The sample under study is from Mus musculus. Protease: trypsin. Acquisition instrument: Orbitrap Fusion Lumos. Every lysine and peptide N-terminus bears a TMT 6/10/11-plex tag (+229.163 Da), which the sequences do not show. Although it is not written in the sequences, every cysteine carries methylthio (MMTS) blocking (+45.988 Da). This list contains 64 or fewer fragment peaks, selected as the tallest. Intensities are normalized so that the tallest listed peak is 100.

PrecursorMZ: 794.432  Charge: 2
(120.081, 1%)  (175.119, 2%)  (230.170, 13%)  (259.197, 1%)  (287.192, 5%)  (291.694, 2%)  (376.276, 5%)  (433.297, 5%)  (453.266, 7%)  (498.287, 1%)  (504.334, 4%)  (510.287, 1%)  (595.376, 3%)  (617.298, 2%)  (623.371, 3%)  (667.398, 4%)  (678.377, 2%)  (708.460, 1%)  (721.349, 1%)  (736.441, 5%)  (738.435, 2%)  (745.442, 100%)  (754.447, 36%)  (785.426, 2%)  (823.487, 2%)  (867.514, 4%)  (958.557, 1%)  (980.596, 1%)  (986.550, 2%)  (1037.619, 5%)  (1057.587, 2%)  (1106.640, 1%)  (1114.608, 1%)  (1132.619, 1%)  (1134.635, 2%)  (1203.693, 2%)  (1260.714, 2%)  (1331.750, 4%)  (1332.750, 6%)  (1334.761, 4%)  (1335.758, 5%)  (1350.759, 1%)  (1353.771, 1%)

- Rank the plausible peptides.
  GPS[Phospho]GLLSYAGK (99%)

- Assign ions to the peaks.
  230.170: tag ion | 259.197: a1 | 287.192: b1 | 376.276: y1 | 433.297: y2 | 453.266: b3-H3PO4 | 504.334: y3 | 510.287: b4-H3PO4 | 623.371: b5-H3PO4 | 667.398: y4 | 721.349: b5 | 745.442: precursor-H3PO4++ | 785.426: precursor-H2O++ | 823.487: b7-H3PO4 | 867.514: y6 | 980.596: y7 | 986.550: b8-H3PO4 | 1037.619: y8 | 1057.587: b9-H3PO4 | 1106.640: y9-H3PO4 | 1114.608: b10-H3PO4 | 1203.693: y10-H3PO4

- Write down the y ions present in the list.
  y1, y2, y3, y4, y6, y7 and y8.

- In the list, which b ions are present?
  b1 and b5.